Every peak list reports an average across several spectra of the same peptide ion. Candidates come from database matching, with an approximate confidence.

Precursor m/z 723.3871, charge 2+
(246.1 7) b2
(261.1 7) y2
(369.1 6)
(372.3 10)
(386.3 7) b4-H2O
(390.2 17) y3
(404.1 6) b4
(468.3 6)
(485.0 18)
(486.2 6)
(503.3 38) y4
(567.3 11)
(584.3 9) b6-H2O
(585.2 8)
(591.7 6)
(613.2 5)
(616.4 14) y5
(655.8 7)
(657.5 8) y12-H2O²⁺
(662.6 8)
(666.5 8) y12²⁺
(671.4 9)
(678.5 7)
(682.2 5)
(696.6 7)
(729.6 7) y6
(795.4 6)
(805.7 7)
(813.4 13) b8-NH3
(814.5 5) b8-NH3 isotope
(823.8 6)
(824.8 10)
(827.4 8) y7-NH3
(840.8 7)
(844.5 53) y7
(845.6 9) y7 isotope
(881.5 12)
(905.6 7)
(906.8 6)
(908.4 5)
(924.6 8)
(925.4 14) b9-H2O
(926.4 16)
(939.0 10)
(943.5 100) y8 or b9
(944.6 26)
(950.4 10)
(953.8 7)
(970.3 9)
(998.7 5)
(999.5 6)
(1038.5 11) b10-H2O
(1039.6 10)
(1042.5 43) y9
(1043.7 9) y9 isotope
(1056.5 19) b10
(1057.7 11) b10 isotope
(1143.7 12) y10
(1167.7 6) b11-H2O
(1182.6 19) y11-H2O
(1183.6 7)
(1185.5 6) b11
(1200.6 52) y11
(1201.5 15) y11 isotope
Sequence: NMGTVVDLLIENK
Conf.: confident
Mods: none; Calculated monoisotopic mass: 1444.7596 Da; Matched intensity: 64%; From protein: Probable 26S proteasome regulatory subunit rpn6 (rpn6, Q9P7S2); Residues: 404-416

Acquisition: Organism: Schizosaccharomyces pombe. Peptides were fragmented with CID. Low-resolution MS/MS; allow 0.5 m/z on fragment masses.